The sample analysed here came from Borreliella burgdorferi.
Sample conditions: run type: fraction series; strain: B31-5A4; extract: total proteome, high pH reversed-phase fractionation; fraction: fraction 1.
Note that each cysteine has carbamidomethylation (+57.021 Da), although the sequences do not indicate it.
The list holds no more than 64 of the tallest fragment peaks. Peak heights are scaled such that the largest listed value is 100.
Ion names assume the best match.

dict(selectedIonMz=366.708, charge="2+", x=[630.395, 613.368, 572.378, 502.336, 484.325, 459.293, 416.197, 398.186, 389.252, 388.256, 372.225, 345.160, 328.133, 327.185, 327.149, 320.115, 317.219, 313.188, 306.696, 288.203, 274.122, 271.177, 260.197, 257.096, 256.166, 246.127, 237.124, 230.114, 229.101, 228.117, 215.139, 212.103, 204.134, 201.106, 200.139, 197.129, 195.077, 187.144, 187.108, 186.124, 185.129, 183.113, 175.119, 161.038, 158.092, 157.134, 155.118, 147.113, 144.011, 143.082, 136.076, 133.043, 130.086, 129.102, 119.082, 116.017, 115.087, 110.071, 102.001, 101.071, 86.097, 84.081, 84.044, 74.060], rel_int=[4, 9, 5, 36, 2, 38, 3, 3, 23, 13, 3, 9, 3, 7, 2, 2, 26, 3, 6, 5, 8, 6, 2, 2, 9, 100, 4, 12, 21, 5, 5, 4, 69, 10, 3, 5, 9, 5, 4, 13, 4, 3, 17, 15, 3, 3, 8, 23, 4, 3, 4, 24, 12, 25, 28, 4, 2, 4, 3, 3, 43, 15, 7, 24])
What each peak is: 147.113 [y1 +K]; 204.134 [y2 +G]; 317.219 [y3 +I]; 388.256 [y4 +A]; 459.293 [y5 +A]; 572.378 [y6 +I]; 274.122 [b2 +CI]; 345.160 [b3 +A]; 416.197 [b4 +A]; 129.102 [y1-H2O]; 130.086 [y1-NH3]; 186.124 [y2-H2O]; 187.108 [y2-NH3]; 327.149 [b3-H2O]; 398.186 [b4-H2O]; 133.043 [a1]; 246.127 [a2]; 115.087 [int AA-CO]; 143.082 [int AA]; 157.134 [int IA-CO]; 185.129 [int IA]; 256.166 [int IAA]; 313.188 [int AAIG]; 84.081 [immonium K-NH3]; 86.097 [immonium L/I]
Best hit: CIAAIGK
Conf.: near certain
Alternatives: -
Explained intensity: 59%
Cleavages seen: 6 of 6
Measured neutral mass: 731.401 Da
Stretches of unproven order: none